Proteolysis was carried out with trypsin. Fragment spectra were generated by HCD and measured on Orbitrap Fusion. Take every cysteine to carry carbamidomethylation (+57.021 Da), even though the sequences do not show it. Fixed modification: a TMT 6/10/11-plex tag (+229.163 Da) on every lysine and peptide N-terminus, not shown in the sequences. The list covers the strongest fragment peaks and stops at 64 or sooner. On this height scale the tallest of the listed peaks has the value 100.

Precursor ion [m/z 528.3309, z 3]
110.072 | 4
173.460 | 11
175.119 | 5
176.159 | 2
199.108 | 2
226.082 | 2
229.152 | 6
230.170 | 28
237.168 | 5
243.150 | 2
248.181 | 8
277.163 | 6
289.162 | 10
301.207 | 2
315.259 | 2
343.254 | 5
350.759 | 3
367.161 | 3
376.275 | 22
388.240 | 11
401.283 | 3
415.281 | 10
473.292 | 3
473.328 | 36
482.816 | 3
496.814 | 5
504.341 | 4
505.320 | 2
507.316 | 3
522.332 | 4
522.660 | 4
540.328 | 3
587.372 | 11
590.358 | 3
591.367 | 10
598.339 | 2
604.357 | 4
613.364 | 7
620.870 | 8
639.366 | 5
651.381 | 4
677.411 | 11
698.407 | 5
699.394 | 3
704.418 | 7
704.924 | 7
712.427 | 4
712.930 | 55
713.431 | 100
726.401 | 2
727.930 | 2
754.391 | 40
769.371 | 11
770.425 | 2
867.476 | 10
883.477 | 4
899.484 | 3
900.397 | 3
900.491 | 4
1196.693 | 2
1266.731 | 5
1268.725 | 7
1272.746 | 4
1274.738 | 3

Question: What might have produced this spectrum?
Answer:
#1 LKEYSQK | 99%

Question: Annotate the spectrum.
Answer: [(376.275, "y1"), (591.367, "y3"), (883.477, "y5"), (620.870, "y6²⁺"), (343.254, "b1"), (350.759, "b2²⁺"), (415.281, "b3²⁺"), (496.814, "b4²⁺"), (540.328, "b5²⁺"), (604.357, "b6²⁺"), (315.259, "a1"), (522.332, "precursor-H2O³⁺"), (522.660, "precursor-NH3³⁺"), (230.170, "tag ion")]

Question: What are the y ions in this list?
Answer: y1, y3, y5 and y6.

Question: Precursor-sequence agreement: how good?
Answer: Compared with the calculated m/z (528.3306), the error amounts to +0.6 ppm.